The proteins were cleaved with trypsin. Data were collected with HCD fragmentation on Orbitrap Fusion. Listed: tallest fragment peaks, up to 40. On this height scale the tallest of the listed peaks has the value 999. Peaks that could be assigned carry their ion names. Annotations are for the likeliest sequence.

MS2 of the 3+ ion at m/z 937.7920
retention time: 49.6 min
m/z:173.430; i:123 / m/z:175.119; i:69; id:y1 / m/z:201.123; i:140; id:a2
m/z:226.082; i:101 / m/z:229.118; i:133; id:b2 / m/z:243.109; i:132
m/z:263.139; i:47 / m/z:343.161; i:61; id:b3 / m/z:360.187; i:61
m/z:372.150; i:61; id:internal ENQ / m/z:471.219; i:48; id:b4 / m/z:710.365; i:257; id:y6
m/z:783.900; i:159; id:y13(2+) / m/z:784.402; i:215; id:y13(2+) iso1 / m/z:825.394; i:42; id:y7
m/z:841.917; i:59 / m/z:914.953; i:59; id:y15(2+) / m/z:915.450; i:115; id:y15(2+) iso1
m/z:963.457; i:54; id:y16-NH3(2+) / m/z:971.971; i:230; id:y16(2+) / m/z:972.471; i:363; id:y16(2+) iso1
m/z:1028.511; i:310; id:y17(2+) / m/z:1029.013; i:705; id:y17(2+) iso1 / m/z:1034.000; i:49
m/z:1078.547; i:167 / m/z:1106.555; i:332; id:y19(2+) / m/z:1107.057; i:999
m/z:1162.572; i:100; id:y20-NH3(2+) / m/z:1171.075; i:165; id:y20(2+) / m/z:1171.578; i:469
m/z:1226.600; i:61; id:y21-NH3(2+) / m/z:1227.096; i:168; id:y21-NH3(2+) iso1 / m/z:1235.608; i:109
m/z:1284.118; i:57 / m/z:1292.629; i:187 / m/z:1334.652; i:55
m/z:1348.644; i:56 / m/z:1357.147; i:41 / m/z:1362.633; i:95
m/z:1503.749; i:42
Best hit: VENQEGVLNFDEILRETDAFM[+15.9949]VAR [45%]; alternatively VENQEGVINFDEILRETDAFM[+15.9949]VAR [45%]
The sequence fits with Ile and with Leu.